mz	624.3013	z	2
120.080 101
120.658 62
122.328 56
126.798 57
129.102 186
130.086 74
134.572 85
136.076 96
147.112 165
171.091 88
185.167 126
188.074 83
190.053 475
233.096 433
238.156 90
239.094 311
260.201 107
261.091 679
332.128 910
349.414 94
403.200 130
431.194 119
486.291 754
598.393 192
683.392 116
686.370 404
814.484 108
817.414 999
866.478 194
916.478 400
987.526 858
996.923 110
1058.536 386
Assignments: 129.102 y1-H2O, 130.086 y1-NH3, 147.112 y1, 233.096 a2, 261.091 b2, 332.128 b3, 403.200 a4, 431.194 b4, 486.291 y4, 686.370 y6, 817.414 y7, 916.478 y8, 987.526 y9
Likeliest peptide: MEAVMAEPLEK
How sure: near certain, 99%
Close rivals: none found
Mods: none
Calculated mass: 1246.5937 Da
Explained intensity: 68%
Bonds covered: 6 of 10
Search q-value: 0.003
Precursor neutral mass: 1246.588 Da
Order not fixed by the main ion series: M1-E2, A6-E7, P8-E10

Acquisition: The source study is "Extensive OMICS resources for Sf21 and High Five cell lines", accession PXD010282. The study's record names Spodoptera frugiperda and Trichoplusia ni. For digestion, trypsin was used. The software merged each recognised isotope cluster into one peak at charge 1.